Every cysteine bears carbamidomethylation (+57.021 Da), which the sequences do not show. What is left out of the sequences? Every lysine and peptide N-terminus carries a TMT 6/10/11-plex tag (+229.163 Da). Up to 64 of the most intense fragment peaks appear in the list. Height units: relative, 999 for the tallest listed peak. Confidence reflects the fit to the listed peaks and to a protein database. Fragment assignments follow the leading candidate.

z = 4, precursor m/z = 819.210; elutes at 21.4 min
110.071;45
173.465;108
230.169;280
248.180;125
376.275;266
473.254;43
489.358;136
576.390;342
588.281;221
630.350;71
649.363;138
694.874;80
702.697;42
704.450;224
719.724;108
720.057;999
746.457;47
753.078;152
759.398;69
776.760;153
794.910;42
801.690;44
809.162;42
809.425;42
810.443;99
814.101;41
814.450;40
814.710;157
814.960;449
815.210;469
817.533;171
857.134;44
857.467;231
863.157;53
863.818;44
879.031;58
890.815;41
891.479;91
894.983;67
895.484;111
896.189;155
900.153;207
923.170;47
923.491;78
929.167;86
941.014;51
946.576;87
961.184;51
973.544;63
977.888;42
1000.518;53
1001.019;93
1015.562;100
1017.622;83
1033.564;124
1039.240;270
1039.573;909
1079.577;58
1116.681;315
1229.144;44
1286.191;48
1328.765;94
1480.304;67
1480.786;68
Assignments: 376.28 y1, 489.36 y2, 576.39 y3, 704.45 y4, 817.53 y5, 946.58 y6, 1116.68 y8, 1328.77 y10, 879.03 y12²⁺, 896.19 y18³⁺, 473.25 b2, 588.28 b3, 630.35 b7²⁺, 694.87 b8²⁺, 759.40 b9²⁺, 794.91 b10²⁺, 973.54 b11²⁺, 649.36 b11³⁺, 1079.58 b13²⁺, 720.06 b13³⁺, 753.08 b14³⁺, 776.76 b15³⁺, 1229.14 b16²⁺, 857.47 b17³⁺, 900.15 b18³⁺, 929.17 b19³⁺, 814.71 p-H2O⁴⁺, 814.96 p-NH3⁴⁺, 230.17 intact tag, 815.21 p-NH3⁴⁺ iso1
ID: NEDVSQKEEAKPDVAELQSLK (prob. 0.99)
Mods: only the fixed ones
Formula: C131[13C]16H245N31[15N]4O47
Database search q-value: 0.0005
Protein match: BTB domain-containing protein (CTHT_0050450, G0SD17)
Protein's organism: Chaetomium thermophilum
Neutral mass: 3272.811 Da

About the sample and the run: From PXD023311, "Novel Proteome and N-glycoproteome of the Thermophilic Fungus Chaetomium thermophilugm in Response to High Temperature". Sampled organism(s): Thermochaetoides thermophila. Proteins were proteolysed with trypsin. The peptide ions were fragmented by HCD; the mass spectrometer was Q Exactive Plus.